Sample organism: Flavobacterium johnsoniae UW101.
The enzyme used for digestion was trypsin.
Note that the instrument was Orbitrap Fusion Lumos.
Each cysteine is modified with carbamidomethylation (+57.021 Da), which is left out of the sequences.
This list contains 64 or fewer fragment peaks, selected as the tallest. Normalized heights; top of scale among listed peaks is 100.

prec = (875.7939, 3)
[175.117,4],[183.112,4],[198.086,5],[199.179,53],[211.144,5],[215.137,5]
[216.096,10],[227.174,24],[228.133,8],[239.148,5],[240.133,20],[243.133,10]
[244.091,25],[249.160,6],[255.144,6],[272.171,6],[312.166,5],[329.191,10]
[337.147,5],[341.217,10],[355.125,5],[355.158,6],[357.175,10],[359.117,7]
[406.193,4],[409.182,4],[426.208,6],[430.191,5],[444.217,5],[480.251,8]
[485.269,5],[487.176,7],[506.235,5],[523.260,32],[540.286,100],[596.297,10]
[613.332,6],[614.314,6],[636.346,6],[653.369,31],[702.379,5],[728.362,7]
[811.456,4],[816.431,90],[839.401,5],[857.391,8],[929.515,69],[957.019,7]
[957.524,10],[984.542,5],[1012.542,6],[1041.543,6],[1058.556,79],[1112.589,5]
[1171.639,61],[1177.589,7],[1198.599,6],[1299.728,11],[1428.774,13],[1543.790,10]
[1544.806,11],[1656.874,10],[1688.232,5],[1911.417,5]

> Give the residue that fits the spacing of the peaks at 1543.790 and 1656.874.
The gap amounts to 113.084; the matching residue is leucine or isoleucine (L/I) at residue mass 113.084.

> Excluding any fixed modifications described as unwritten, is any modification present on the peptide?
No modification to report.

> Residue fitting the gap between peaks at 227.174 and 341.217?
Difference 114.043, in line with asparagine (N) (residue mass 114.043).

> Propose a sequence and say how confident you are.
LLNEDQKQLDEKLEIYIPNGPR
P(correct): 99%

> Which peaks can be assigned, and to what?
540.286 [y5] | 816.431 [y7] | 1058.556 [y9] | 929.515 [y8] | 1171.639 [y10] | 199.179 [a2] | 523.260 [y5-NH3] | 653.369 [y6] | 244.091 [internal NE] | 227.174 [b2] | 1428.774 [y12] | 1299.728 [y11] | 1544.806 [y13 13C] | 1543.790 [y13] | 957.524 [y16++ 13C] | 329.191 [y3] | 243.133 [internal LE] | 357.175 [internal LNE] | 216.096 [internal NE-CO] | 341.217 [b3] | 1656.874 [y14] | 228.133 [internal LN] | 957.019 [y16++] | 487.176 [internal NEDQ] | 359.117 [internal NED] | 1012.542 [y17-NH3++] | 272.171 [y2] | 426.208 [y4-NH3] | 255.144 [y2-NH3] | 636.346 [y6-NH3] | 215.137 [internal LE-CO] | 312.166 [y3-NH3] | 485.269 [internal KQLD] | 211.144 [internal IP] | 175.117 [y1] | 406.193 [internal EIY]

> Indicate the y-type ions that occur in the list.
y1, y2, y3, y5, y6, y7, y8, y9, y10, y11, y12, y13, y14 and y16.

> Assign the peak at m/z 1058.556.
The m/z 1058.556 peak is y9, meaning the last 9 residues (EIYIPNGPR), charge 1+.